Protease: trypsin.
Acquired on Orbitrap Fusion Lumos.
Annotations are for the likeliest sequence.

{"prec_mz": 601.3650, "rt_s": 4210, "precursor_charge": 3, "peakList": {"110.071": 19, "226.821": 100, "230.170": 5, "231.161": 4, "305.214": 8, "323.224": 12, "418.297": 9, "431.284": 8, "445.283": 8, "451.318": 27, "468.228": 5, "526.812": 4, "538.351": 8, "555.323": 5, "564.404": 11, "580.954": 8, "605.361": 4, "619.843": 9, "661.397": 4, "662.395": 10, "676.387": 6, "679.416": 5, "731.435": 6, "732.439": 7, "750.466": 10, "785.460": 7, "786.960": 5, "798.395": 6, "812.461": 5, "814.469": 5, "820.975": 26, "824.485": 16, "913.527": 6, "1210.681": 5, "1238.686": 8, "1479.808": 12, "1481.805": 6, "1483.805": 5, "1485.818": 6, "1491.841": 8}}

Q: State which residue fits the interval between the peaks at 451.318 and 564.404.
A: That is a gap of 113.086, so it matches leucine or isoleucine (L/I) (residue mass 113.084).

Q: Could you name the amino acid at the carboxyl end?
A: K = lysine.

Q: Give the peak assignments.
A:
- y1+, 451.318
- y2+, 564.404
- y4+, 750.466
- y5+, 913.527
- b1++, 231.161
- b3+, 679.416
- b5++, 445.283
- b6++, 526.812
- b7++, 555.323
- b8+, 1238.686
- b8++, 619.843
- b9++, 676.387
- b3-NH3+, 662.395
- a8+, 1210.681
- cleaved tag, 305.214

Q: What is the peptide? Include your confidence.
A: (+304.21)-RFAPLYGELK(+304.21)
ID confidence: 0.99

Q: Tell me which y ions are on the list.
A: y1, y2, y4 and y5.

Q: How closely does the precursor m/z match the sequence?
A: Theory gives m/z 601.3655; the error is then -0.9 ppm.